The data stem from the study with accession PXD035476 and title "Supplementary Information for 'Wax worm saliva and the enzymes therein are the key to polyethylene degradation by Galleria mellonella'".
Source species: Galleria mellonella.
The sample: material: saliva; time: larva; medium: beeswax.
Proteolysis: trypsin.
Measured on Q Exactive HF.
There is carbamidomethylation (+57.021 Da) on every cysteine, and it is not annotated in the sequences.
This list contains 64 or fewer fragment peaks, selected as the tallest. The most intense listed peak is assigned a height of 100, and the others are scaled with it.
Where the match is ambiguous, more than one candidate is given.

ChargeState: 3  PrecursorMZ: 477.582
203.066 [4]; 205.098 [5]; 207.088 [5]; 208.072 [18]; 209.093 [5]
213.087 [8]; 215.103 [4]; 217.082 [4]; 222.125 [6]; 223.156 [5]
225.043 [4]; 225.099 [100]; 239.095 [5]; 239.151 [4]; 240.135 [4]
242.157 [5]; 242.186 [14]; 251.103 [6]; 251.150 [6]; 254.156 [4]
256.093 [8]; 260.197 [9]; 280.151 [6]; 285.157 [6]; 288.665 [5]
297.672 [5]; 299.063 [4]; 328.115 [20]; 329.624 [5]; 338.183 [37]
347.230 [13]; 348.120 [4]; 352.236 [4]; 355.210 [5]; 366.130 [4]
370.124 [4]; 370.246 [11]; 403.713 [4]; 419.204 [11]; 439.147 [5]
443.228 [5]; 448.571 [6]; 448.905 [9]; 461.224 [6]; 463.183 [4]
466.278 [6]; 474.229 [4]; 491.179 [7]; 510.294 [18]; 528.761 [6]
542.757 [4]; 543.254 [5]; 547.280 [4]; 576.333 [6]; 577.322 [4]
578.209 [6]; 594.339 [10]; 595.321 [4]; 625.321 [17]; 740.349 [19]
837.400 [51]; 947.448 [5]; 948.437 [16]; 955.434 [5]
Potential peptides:
#1 SHIKQPDDYSLK 0.99
Elemental formula: C63H99N17O21; Calculated mass: 1429.7201 Da; Intensity explained: 75%; Cleavages seen: 10 of 11; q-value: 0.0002; Species: Galleria mellonella; Neutral mass: 1429.724 Da; Order not fixed by the main ion series: L11-K12
Fragment assignments: b2-H2O 207.088, int. PD 213.087, int. HI-CO 223.156, b2 225.099, y2-H2O 242.186, int. YS 251.103, int. HI 251.150, y2 260.197, b5-H2O(2+) 288.665, b5(2+) 297.672, int. PDD 328.115, b3 338.183, y3 347.230, int. DYS-H2O 348.120, int. DYS 366.130, int. IKQ 370.246, b7(2+) 403.713, y7(2+) 419.204, y11(3+) 448.571, y11(3+)+i 448.905, b8(2+) 461.224, b4 466.278, y8-H2O(2+) 474.229, int. PDDY 491.179, y4 510.294, b9(2+) 542.757, b9(2+)+i 543.254, y9(2+) 547.280, int. PDDYS 578.209, b5 594.339, y5 625.321, y6 740.349, y7 837.400, y8-H2O 947.448, y8-NH3 948.437